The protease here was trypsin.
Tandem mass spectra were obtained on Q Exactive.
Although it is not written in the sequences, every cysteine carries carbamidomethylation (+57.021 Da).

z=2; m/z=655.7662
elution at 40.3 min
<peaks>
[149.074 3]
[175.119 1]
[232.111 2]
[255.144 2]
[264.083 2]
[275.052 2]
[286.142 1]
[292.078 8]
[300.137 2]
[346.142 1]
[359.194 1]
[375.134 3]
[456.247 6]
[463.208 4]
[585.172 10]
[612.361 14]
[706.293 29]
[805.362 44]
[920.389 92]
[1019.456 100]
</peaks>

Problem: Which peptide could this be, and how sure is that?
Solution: MCVDVNECQR - firm

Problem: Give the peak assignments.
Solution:
m/z 175.12: y1 +R
m/z 463.21: y3 +CQ
m/z 706.29: y5 +NE
m/z 805.36: y6 +V
m/z 920.39: y7 +D
m/z 1019.46: y8 +V
m/z 292.08: b2 +MC
m/z 264.08: a2
m/z 375.13: int CVD

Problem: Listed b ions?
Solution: b2.

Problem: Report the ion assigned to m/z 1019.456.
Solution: Identity of m/z 1019.456: y8 - the last 8 residues (VDVNECQR), charge 1+.

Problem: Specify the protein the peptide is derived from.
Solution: Fibulin-1 (FBLN1, P23142), residues 396 to 405.